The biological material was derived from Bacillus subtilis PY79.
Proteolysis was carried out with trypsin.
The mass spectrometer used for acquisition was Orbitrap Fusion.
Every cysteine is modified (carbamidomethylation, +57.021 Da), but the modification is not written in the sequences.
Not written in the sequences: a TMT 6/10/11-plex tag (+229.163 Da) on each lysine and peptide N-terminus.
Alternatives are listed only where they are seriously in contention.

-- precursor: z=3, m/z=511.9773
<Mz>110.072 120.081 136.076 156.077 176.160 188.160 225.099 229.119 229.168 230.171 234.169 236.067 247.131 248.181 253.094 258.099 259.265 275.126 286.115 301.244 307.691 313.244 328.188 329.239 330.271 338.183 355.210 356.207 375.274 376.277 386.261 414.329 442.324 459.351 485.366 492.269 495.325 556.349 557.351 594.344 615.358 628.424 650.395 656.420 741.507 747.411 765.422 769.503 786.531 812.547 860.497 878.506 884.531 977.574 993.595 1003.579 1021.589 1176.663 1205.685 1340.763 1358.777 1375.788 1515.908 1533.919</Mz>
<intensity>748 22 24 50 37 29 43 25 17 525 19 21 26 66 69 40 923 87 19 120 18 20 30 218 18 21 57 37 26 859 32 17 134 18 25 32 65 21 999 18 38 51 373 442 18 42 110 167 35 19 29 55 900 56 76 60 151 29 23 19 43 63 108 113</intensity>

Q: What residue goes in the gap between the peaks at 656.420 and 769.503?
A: Subtraction gives 113.083, which matches the residue mass of leucine or isoleucine (L/I) (113.084).

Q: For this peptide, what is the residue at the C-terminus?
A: That is lysine (K).

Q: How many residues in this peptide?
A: Its length is 9 residues.

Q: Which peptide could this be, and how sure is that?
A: {"VLDVLDHHK": "very strong, 99%"}

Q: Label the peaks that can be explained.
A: 557.351: b3, 884.531: b6, 376.277: y1, 110.072: immonium H, 230.171: tag ion, 656.420: b4, 650.395: y3, 329.239: b1, 769.503: b5, 1021.589: b7, 442.324: b2, 301.244: a1, 1533.919: precursor, 765.422: y4, 275.126: internal HH, 993.595: a7, 253.094: internal DH, 495.325: y2-H2O, 1003.579: b7-H2O, 977.574: y6, 878.506: y5, 628.424: a4, 225.099: internal DH-CO, 747.411: y4-H2O, 328.188: internal LDV, 860.497: y5-H2O, 247.131: internal HH-CO, 229.119: internal LD, 1205.685: y8, 594.344: y8-H2O++, 741.507: a5, 414.329: a2

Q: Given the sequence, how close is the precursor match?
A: Since the calculated m/z is 511.9766, the error works out to +1.3 ppm.

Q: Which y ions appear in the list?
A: y1, y3, y4, y5, y6 and y8.

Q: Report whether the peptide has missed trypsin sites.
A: No.

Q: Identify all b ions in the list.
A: b1, b2, b3, b4, b5, b6 and b7.